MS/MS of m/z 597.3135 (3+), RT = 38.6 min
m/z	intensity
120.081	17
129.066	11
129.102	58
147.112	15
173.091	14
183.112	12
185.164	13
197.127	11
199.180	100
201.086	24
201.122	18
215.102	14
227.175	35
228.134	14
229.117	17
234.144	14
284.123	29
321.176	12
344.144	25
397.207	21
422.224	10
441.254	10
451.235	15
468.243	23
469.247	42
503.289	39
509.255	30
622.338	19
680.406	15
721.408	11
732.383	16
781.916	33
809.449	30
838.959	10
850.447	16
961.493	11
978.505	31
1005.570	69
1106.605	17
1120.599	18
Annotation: y1 at 147.11 | y5 at 680.41 | y6 at 809.45 | y8 at 1005.57 | y8 2+ at 503.29 | y9 at 1120.60 | b2 at 129.07 | b3 at 228.13 | y1-H2O at 129.10
Interpretation: GAVEAELDPVEYTLRK
Match confidence: highly likely
Runners-up: none close
Modifications: none
Precursor mass error: -4.0 ppm
Matched intensity: 29%
Bond coverage: 7 of 15
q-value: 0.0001
Protein match: Ribonuclease P protein subunit p20 (POP7, O75817)
Species: Homo sapiens
Residues whose order the peaks leave open: G1-A2, E4-L7, P9-V10, Y12-R15
Likely co-fragmented peptide: IIVDELKQEVISTSSK (3+, m/z 597.00): b2 at 227.18 | y2 at 234.14 | y3 at 321.18 | y4 at 422.22 | y5 at 509.26 | y6 at 622.34 | y7 at 721.41 | y8 at 850.45 | y9 at 978.51 | y10 at 1106.61

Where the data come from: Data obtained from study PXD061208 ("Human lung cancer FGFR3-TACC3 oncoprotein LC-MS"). Biological source: Homo sapiens. Conditions of this sample: strain: A549; material: cell lysate immunoprecipitate; genotype: FGFR3 overexpression; extract: anti-FLAG immunoprecipitation. The digest was prepared with trypsin. Acquired on Orbitrap Exploris 480 with HCD.